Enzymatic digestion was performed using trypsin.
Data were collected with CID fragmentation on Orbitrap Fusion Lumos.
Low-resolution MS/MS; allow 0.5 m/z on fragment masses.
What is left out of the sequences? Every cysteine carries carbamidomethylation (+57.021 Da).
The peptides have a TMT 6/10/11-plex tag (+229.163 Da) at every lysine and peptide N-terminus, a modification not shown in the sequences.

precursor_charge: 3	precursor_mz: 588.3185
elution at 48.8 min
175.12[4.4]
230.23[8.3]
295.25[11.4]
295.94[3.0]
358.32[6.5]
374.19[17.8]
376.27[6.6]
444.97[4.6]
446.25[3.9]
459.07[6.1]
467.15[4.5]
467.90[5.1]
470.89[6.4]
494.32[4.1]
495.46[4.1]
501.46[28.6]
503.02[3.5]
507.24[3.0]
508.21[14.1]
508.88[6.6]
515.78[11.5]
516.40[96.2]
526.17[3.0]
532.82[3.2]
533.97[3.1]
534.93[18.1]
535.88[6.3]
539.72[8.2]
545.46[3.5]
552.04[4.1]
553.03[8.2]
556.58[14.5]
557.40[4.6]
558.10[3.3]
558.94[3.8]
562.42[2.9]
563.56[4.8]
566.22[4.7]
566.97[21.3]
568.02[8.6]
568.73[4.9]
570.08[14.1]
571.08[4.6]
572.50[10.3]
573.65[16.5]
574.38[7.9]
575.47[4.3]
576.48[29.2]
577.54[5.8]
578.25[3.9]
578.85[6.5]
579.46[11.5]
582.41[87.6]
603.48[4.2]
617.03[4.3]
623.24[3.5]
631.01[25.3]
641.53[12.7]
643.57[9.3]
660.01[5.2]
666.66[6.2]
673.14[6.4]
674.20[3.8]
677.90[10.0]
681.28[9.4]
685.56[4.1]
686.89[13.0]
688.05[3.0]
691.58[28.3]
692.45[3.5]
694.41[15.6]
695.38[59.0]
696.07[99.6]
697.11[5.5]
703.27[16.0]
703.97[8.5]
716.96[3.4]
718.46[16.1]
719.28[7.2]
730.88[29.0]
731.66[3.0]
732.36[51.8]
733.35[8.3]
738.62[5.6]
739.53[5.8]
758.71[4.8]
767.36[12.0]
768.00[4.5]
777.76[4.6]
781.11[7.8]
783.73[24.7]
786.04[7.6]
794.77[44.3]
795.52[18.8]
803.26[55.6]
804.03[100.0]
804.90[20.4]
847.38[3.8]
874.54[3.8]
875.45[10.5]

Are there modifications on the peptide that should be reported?
No modification to report.

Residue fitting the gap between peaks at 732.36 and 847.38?
The peaks are 115.02 apart, matching aspartate (D) with residue mass 115.03.

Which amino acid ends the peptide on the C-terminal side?
Arginine, written R.

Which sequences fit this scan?
QSNKDTQEAQR, very high, 99%

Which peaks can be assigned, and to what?
- y1, 175.12
- y3, 374.19
- y6, 732.36
- y7, 847.38
- y10^2, 703.27
- b5^2, 516.40
- b6^2, 566.97
- b7^2, 631.01
- b8^2, 695.38
- b9^2, 730.88
- b10^2, 794.77
- prec-H2O^3, 582.41
- y6 13C, 733.35

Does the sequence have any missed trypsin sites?
Yes, 1; the enzyme did not cut after K4.

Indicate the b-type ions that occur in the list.
b5, b6, b7, b8, b9 and b10.

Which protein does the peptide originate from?
IQ motif containing GTPase activating protein 1 (Iqgap1, A0A8I6AJK7), residues 731 to 741.